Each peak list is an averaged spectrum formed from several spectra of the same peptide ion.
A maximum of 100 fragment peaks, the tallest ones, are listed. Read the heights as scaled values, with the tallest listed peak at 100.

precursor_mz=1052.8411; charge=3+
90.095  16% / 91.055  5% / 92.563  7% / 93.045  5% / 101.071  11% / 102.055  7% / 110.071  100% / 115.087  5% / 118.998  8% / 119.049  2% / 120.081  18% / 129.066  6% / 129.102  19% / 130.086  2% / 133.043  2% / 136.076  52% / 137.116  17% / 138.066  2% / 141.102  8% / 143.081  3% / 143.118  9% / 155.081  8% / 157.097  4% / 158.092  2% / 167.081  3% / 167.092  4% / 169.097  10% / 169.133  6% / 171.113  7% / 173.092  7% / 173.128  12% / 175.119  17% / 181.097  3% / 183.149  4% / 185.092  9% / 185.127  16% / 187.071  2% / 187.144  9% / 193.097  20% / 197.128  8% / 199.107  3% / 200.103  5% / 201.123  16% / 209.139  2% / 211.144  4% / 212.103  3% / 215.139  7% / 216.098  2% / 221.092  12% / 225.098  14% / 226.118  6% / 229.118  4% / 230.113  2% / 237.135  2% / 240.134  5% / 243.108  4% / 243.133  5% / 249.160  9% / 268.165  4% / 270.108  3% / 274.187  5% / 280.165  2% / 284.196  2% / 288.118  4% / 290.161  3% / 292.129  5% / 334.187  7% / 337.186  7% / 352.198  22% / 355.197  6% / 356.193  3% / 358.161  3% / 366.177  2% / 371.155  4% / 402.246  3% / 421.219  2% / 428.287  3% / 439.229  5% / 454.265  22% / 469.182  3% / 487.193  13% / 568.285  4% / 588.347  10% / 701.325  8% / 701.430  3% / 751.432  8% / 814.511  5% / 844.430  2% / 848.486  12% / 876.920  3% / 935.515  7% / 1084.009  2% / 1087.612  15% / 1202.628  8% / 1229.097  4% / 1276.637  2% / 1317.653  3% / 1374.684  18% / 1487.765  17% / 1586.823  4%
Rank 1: TLHSFDPC(+57.02)LACSTHVLGDDGSELISVQVR
Conf.: 0.99
Other candidates: none close
Modifications: carbamidomethylation on C8 | Monoisotopic mass: 3155.5016 Da | Backbone bonds with an ion: 16 of 28 | From protein: Hydrogenase-1 large chain (hyaB, P0ACD8) | Protein positions: 569-597 | Order not shown by the fragments: T1-L2, F5-D6, P7-H14, G20-E22, S25-V26
Peaks accounted for: 175.119 [y1], 274.187 [y2], 402.246 [y3], 588.347 [y5], 701.430 [y6], 814.511 [y7], 1087.612 [y10], 1202.628 [y11], 1317.653 [y12], 1374.684 [y13], 1487.765 [y14], 1586.823 [y15], 215.139 [b2], 352.198 [b3], 439.229 [b4], 701.325 [b6], 158.092 [y1-NH3], 197.128 [b2-H2O], 334.187 [b3-H2O], 421.219 [b4-H2O], 568.285 [b5-H2O], 187.144 [a2], 487.193 [HSFD internal], 101.071 [immonium Q], 102.055 [immonium E], 110.071 [immonium H], 120.081 [immonium F], 133.043 [immonium C(cam)]

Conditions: The origin of the sample is Escherichia coli. MS/MS fragmentation: HCD.